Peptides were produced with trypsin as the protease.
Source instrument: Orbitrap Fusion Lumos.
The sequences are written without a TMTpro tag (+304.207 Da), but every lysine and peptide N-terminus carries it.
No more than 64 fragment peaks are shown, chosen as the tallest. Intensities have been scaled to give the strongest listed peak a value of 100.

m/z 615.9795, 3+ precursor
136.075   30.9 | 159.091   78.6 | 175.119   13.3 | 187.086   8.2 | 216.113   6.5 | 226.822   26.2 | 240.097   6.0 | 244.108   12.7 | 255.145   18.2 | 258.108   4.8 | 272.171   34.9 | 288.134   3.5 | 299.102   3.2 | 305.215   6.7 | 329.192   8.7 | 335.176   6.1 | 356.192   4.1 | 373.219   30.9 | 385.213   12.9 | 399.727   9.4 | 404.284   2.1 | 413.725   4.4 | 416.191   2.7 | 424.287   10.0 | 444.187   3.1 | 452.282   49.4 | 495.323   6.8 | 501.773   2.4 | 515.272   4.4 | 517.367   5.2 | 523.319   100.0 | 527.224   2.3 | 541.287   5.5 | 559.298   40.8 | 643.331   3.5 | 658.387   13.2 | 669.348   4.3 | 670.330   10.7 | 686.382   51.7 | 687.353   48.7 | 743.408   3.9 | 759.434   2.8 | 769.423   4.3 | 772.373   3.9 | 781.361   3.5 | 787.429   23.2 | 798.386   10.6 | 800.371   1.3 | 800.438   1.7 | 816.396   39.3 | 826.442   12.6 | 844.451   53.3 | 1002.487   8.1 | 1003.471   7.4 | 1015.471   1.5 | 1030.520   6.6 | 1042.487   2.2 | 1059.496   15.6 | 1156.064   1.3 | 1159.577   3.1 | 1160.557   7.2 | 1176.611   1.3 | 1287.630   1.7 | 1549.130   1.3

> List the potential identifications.
#1 FAYTGWEQWTPR: 0.99

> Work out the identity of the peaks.
175.119 is y1; 272.171 is y2; 373.219 is y3; 559.298 is y4; 687.353 is y5; 816.396 is y6; 1059.496 is y8; 1160.557 is y9; 452.282 is b1; 523.319 is b2; 686.382 is b3; 787.429 is b4; 844.451 is b5; 1030.520 is b6; 1159.577 is b7; 1287.630 is b8; 255.145 is y2-NH3; 356.192 is y3-NH3; 541.287 is y4-H2O; 669.348 is y5-H2O; 670.330 is y5-NH3; 335.176 is y5-H2O++; 798.386 is y6-H2O; 769.423 is b4-H2O; 826.442 is b5-H2O; 424.287 is a1; 495.323 is a2; 658.387 is a3; 759.434 is a4; 216.113 is internal GW-CO; 240.097 is internal EQ-H2O; 244.108 is internal GW; 258.108 is internal EQ; 288.134 is internal WT; 416.191 is internal QWT; 444.187 is internal WEQ; 136.075 is imm Y; 159.091 is imm W; 305.215 is cleaved tag

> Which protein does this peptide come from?
Porin (Bd0459, Q6MQK7), residues 263 to 274.

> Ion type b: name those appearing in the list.
b1, b2, b3, b4, b5, b6, b7 and b8.

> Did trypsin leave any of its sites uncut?
No missed sites.

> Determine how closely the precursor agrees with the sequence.
The theoretical m/z is 615.9796, which gives an error of -0.2 ppm.